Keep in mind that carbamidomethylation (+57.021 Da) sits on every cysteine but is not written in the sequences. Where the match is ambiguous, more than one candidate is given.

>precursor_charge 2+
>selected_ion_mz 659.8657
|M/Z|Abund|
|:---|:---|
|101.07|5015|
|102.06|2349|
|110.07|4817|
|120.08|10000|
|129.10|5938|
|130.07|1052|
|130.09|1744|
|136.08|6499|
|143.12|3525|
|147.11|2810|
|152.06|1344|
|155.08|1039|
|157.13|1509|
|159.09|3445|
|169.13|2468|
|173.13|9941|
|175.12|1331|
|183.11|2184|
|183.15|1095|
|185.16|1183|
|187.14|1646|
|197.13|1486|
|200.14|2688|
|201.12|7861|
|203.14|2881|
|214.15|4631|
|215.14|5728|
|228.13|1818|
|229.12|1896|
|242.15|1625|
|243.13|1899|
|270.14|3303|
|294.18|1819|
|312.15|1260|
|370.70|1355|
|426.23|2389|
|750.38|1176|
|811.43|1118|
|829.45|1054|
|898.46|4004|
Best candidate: QVTITGSAASISLA
Posterior probability: 0.60
Neutral mass: 1317.717 Da
Fragment matches: 203.14 y2; 228.13 b2; 829.45 b9; 312.15 b3-NH3; 811.43 b9-H2O; 898.46 b10-H2O; 101.07 a1; 200.14 a2

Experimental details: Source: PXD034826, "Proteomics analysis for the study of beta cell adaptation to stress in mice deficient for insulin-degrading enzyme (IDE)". Source species: Mus musculus. The study asks how deficiency of insulin-degrading enzyme (IDE) affects protein homeostasis and the unfolded protein response in pancreatic beta cells. Islets from three IDE knockout and three wild-type non-obese diabetic (NOD) mice were compared by label-free proteomics, each sample injected three times. The sample: strain: NOD; material: pancreatic islets. The proteins were cleaved with trypsin. Recorded on timsTOF. Fragment m/z values are singly charged equivalents where a charge could be assigned, and as recorded otherwise.